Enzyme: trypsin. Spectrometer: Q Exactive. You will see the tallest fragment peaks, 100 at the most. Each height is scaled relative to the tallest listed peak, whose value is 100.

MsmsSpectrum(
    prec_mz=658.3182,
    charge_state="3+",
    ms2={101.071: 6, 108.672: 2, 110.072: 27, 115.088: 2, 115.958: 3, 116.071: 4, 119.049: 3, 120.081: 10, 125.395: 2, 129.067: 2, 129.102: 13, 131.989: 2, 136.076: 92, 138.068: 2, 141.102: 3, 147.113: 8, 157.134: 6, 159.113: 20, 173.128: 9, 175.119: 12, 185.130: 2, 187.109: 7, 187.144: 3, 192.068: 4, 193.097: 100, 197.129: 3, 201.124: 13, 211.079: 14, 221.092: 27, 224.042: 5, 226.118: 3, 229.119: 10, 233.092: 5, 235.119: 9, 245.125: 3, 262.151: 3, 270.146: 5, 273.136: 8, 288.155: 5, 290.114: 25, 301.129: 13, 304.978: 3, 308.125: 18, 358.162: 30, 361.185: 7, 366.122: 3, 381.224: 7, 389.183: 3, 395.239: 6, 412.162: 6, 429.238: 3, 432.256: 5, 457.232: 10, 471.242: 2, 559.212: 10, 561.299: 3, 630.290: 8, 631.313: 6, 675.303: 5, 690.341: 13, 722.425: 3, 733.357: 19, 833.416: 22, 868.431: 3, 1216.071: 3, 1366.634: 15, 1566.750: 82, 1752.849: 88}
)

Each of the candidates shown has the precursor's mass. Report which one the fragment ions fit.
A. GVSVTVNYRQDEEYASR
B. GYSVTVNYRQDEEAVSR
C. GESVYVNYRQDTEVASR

B, sequence GYSVTVNYRQDEEAVSR. b and y ions with a match: 2 for A, 12 for B and 5 for C.

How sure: secure
Peak labels: y1 at 175.12, y2 at 262.15, y4 at 432.26, y5 at 561.30, y6 at 690.34, y11 at 1366.63, y12^2+ at 733.36, y13 at 1566.75, y14^2+ at 833.42, y15 at 1752.85, b2 at 221.09, b3 at 308.13, y2-NH3 at 245.13, y11-NH3^2+ at 675.30, b3-H2O at 290.11, b4-H2O at 389.18, a2 at 193.10, internal SV-CO at 159.11, internal VT-CO at 173.13, internal SV at 187.11, internal VT at 201.12, internal SVT-H2O at 270.15, internal SVT at 288.16, Q immonium at 101.07, Y immonium at 136.08